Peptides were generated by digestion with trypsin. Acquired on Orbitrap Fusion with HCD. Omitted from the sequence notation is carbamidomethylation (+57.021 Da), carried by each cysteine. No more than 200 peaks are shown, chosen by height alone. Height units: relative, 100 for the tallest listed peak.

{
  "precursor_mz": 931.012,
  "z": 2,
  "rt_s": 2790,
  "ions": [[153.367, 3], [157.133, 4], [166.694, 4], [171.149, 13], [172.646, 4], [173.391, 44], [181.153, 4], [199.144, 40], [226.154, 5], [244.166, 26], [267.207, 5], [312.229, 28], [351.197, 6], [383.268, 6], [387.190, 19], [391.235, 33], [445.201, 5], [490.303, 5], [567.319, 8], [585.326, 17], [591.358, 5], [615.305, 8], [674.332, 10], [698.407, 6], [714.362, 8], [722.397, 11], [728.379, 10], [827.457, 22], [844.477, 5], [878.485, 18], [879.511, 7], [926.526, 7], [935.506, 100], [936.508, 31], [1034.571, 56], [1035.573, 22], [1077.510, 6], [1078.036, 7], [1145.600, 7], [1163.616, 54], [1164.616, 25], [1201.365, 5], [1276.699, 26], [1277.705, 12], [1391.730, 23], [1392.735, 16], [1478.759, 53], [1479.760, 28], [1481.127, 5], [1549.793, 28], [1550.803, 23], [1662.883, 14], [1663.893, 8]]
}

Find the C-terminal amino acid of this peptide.
Lysine [K].

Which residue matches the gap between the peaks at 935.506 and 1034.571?
The difference is 99.065, which corresponds to valine (V), residue mass 99.068.

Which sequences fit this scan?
{"VVLASDLEVGGVMTVFPK": "99%"}

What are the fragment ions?
244.166 -> y2 | 391.235 -> y3 | 490.303 -> y4 | 591.358 -> y5 | 722.397 -> y6 | 878.485 -> y8 | 935.506 -> y9 | 1034.571 -> y10 | 1163.616 -> y11 | 1276.699 -> y12 | 1391.730 -> y13 | 1478.759 -> y14 | 1549.793 -> y15 | 1662.883 -> y16 | 199.144 -> b2 | 312.229 -> b3 | 383.268 -> b4 | 585.326 -> b6 | 698.407 -> b7 | 827.457 -> b8 | 926.526 -> b9 | 226.154 -> y2-H2O | 1145.600 -> y11-H2O | 567.319 -> b6-H2O | 171.149 -> a2 | 387.190 -> internal LASD | 936.508 -> y9 13C | 1035.573 -> y10 13C | 1164.616 -> y11 13C | 1277.705 -> y12 13C | 1392.735 -> y13 13C | 1479.760 -> y14 13C | 1550.803 -> y15 13C | 1663.893 -> y16 13C